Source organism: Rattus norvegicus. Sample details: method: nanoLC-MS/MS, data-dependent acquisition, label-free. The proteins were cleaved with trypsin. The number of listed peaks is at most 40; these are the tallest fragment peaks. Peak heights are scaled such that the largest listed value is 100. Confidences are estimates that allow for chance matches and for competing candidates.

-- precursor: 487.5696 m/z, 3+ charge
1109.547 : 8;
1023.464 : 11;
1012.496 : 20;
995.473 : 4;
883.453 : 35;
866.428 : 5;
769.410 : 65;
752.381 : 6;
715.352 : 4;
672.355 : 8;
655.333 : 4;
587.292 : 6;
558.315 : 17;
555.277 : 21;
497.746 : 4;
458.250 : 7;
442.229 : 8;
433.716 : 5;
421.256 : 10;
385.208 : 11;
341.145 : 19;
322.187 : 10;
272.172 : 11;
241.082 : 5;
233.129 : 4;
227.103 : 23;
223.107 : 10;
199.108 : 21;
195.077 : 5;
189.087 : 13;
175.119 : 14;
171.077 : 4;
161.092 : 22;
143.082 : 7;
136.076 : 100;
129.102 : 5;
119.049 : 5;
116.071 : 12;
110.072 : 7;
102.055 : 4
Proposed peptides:
- TSYPENPNHVFR [very high]
Precursor error: +1.7 ppm
Share of listed intensity explained: 84%
Backbone bonds with an ion: 10 of 11
Taxon: Rattus norvegicus
Observed mass: 1459.687 Da
Specificity: one end was not made by the enzyme
Stretches of unproven order: T1-S2
Explained peaks:
ion	m/z
immonium Y	136.076
y6	769.410
y7	883.453
PE internal	227.103
a2	161.092
y9(2+)	555.277
PE-CO internal	199.108
y8	1012.496
PEN internal	341.145
y4	558.315
y1	175.119
b2	189.087
y6(2+)	385.208
y3	421.256
y2	322.187
y7(2+)	442.229
y5	672.355
y9	1109.547
immonium H	110.072
y6-NH3	752.381
y7-NH3(2+)	433.716
y7-NH3	866.428
b2-H2O	171.077
y5-NH3	655.333
y8-H2O(2+)	497.746
immonium E	102.055
y8-NH3	995.473